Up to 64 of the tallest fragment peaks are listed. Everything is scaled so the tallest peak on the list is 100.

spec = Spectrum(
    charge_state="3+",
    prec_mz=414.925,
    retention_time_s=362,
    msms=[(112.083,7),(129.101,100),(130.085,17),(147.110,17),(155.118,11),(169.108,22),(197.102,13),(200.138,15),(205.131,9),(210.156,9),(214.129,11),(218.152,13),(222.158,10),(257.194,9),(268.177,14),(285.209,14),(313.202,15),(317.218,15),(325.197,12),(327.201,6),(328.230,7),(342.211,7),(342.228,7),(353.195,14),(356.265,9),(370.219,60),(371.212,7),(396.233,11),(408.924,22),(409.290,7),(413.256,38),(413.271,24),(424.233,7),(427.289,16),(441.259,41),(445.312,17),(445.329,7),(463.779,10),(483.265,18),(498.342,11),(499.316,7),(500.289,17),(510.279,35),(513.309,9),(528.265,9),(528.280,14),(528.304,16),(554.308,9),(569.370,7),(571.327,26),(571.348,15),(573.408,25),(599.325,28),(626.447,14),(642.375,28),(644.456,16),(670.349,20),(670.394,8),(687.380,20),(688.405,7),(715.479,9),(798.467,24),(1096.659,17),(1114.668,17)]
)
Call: RGVGASAAKKVAK (0.99)
Calculated monoisotopic mass: 1241.7568 Da
Intensity explained: 55%
Bonds covered: 11 of 12
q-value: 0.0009
From protein: DNA-binding protein HupB (hupB, P9WMK7)
Residues: 106-118
Residues whose order the peaks leave open: R1-G2
Peak annotations: 129.101 y1-H2O; 130.085 y1-NH3; 197.102 b2-NH3; 200.138 y2-H2O; 214.129 b2; 218.152 y2; 285.209 a3; 313.202 b3; 317.218 y3; 353.195 b4-NH3; 356.265 internal KKV; 370.219 b4; 408.924 precursor-H2O(3+); 424.233 b5-NH3; 441.259 b5; 445.312 y4; 463.779 b10(2+); 510.279 b6-H2O; 513.309 b11(2+); 528.280 b6; 571.327 a7; 573.408 y5; 599.325 b7; 644.456 y6; 715.479 y7; 798.467 b9; 1096.659 b12

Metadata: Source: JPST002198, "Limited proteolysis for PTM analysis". Purified protein subjected to limited proteolysis with trypsin; peptides analysed by LC-MS/MS on a TripleTOF 5600. The digesting enzyme was trypsin. Instrument of acquisition: TripleTOF 5600.